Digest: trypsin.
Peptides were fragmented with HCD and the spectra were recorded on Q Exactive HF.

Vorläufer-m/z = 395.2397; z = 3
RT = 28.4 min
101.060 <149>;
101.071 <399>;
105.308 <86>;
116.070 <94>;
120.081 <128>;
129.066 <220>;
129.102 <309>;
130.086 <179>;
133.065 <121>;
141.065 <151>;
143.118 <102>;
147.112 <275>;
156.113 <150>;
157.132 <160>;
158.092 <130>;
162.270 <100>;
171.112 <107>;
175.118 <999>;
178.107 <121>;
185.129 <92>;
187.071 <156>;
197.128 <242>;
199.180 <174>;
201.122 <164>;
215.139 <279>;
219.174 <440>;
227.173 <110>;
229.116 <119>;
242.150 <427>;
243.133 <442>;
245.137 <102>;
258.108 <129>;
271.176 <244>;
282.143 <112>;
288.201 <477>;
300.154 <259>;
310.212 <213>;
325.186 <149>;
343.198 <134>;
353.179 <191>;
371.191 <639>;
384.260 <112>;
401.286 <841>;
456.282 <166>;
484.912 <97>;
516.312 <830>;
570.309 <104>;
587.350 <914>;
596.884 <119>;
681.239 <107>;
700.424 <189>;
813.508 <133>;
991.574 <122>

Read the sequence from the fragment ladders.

The 3+ precursor ion, m/z 395.2397, has neutral mass 1182.697 Da.

y series, read from the C-terminus, beginning at water plus a proton (19.018):
y1 175.118: +156.100 = R
y2 288.201: +113.083 = L/I
y3 401.286: +113.085 = L/I
y4 516.312: +115.026 = D
y5 587.350: +71.038 = A
y6 700.424: +113.074 = L/I
y7 813.508: +113.084 = L/I
Whole peptide (MH+) minus the last y ion: 370.20 = a stretch that the mass alone does not identify

b ions read from the N-terminal end; the starting point is a proton (1.007):
b 129.066: +128.059 = a gap that may be Q, or A + G (this step gives no order)
b 242.150: +113.084 = L/I
b 371.191: +129.041 = E

Sequence with mass gaps: <128.059>LELLADLLR. Each L may be isoleucine.

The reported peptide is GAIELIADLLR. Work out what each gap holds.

GA weighs 128.059, for the gap of 128.059.
Peptide mass: 1182.697 Da (calculated).

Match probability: 99%
Identified fragments: 101.07 a2, 129.07 b2, 157.13 int. AI-CO, 158.09 y1-NH3, 175.12 y1, 185.13 int. AI, 187.07 int. AD, 199.18 int. LI-CO, 201.12 int. DL-CO, 215.14 int. IE-CO, 227.17 int. LI, 229.12 int. DL, 242.15 b3, 243.13 int. IE, 271.18 y2-NH3, 288.20 y2, 300.15 int. IAD, 343.20 a4, 353.18 b4-H2O, 371.19 b4, 384.26 y3-NH3, 401.29 y3, 516.31 y4, 587.35 y5, 700.42 y6, 813.51 y7, 991.57 b10-H2O